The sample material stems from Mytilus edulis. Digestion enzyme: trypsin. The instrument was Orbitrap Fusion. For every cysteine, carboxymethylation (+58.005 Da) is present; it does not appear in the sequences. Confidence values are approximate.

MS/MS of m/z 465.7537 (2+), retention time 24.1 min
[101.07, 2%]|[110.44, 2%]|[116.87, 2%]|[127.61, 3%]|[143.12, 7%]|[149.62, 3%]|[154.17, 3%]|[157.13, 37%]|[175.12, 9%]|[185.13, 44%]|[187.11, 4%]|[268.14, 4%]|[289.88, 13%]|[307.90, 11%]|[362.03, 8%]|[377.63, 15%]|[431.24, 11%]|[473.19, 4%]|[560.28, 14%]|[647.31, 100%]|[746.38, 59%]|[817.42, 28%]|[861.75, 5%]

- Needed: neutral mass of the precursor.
  929.493 Da, obtained as 2 × (m/z − 1.00728).

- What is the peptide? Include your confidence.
  LAVSEQQR
Confidence in the match: very strong

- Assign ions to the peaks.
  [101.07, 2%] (Imm-Q)|[110.44, 2%] (unassigned)|[116.87, 2%] (unassigned)|[127.61, 3%] (unassigned)|[143.12, 7%] (unassigned)|[149.62, 3%] (unassigned)|[154.17, 3%] (unassigned)|[157.13, 37%] (a2)|[175.12, 9%] (y1)|[185.13, 44%] (b2)|[187.11, 4%] (int VS)|[268.14, 4%] (unassigned)|[289.88, 13%] (unassigned)|[307.90, 11%] (unassigned)|[362.03, 8%] (unassigned)|[377.63, 15%] (unassigned)|[431.24, 11%] (y3)|[473.19, 4%] (unassigned)|[560.28, 14%] (y4)|[647.31, 100%] (y5)|[746.38, 59%] (y6)|[817.42, 28%] (y7)|[861.75, 5%] (unassigned)